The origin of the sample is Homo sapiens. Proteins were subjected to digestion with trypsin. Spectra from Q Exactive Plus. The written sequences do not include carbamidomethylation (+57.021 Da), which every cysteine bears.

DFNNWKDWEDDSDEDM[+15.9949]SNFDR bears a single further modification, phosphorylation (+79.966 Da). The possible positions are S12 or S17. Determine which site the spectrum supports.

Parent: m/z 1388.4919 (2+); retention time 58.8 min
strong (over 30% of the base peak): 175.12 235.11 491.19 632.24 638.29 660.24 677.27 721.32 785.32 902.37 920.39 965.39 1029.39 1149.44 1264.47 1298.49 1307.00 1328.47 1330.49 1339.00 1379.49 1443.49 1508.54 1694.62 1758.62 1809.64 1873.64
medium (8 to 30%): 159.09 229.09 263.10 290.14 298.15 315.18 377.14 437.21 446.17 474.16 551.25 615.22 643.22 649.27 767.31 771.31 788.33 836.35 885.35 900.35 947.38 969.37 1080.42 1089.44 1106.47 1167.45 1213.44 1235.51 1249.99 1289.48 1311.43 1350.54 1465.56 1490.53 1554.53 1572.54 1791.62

Position of the modification: S12. Written out: DFNNWKDWEDDS[+79.9663]DEDM[+15.9949]SNFDR. On the basis of y5 at 638.29, y6 at 785.32 and y8 at 1029.39, the site that fits is S12, not S17.

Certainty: near certain, 99%
Marked peaks: [(721.32, "y6-CH4SO"), (920.39, "b7"), (175.12, "y1"), (677.27, "b5"), (785.32, "y6"), (1873.64, "y15-H3PO4"), (491.19, "b4"), (965.39, "y8-CH4SO"), (1379.49, "prec-H2O²⁺"), (1328.47, "y11-H3PO4"), (1029.39, "y8"), (1443.49, "y12-H3PO4"), (902.37, "b7-H2O"), (1758.62, "y14-H3PO4"), (638.29, "y5"), (235.11, "a2"), (660.24, "b5-NH3"), (1213.44, "y10-H3PO4"), (1106.47, "b8"), (1080.42, "y9-CH4SO"), (1572.54, "y13-H3PO4"), (649.27, "a5"), (788.33, "b6-NH3"), (836.35, "y7-CH4SO"), (1350.54, "b10"), (437.21, "y3"), (551.25, "y4"), (474.16, "b4-NH3"), (900.35, "y7"), (229.09, "int NN"), (263.10, "b2"), (1235.51, "b9"), (159.09, "immonium W"), (290.14, "y2"), (1465.56, "b11"), (1311.43, "y10"), (377.14, "b3"), (767.31, "y6-H2O"), (315.18, "int WK"), (1089.44, "b8-NH3")]